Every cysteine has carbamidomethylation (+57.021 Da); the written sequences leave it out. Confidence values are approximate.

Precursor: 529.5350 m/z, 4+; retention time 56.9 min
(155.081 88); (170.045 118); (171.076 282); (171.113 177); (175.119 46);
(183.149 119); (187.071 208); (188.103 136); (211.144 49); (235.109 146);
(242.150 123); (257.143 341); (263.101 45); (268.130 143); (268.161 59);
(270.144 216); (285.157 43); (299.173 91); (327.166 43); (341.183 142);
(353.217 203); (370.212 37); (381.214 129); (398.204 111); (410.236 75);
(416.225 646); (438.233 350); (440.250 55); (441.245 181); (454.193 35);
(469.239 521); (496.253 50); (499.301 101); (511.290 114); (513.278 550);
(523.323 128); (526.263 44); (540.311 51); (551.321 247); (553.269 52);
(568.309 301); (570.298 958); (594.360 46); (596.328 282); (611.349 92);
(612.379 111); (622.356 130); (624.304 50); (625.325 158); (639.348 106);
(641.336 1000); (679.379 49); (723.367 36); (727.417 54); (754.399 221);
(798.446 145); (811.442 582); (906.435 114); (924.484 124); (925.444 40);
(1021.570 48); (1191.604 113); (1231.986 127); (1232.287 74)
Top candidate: GLP[Oxidation]GVAGAVGEP[Oxidation]GPLGIAGPP[Oxidation]GAR
Chance of being right: 0.70
Other candidates: something else (prob. 0.30)
Measured neutral mass: 2114.111 Da
Explained peaks:
- 155.081: GP internal
- 171.076: P[Oxidation]G internal
- 171.113: b2
- 175.119: y1
- 183.149: PL-28 internal
- 187.071: GE internal
- 211.144: PL internal
- 242.150: GIA internal
- 257.143: y5^2+
- 268.130: P[Oxidation]GP internal
- 270.144: P[Oxidation]GV internal
- 285.157: GVAG internal
- 299.173: VAGA internal
- 341.183: b4
- 381.214: P[Oxidation]GPL internal
- 398.204: P[Oxidation]GVAG internal
- 416.225: y4
- 438.233: P[Oxidation]GPLG internal
- 440.250: b5
- 469.239: P[Oxidation]GVAGA internal
- 496.253: y5-17
- 511.290: b6
- 513.278: y5
- 540.311: a7
- 551.321: P[Oxidation]GPLGI internal
- 553.269: y6-17
- 568.309: b7
- 570.298: y6
- 596.328: y13^2+
- 611.349: a8
- 624.304: y7-17
- 639.348: b8
- 641.336: y7
- 811.442: y9
- 924.484: b11
- 1021.570: y11
- 1191.604: b14

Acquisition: organism=Homo sapiens. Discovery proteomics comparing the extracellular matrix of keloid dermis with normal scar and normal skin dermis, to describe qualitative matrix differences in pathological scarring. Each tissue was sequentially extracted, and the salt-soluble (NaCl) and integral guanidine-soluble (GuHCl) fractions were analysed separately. Conditions of this sample: material: dermis (de-epithelialized skin); extract: 4 M guanidine hydrochloride (integral ECM fraction). The digesting enzyme was trypsin. MS used: Q Exactive.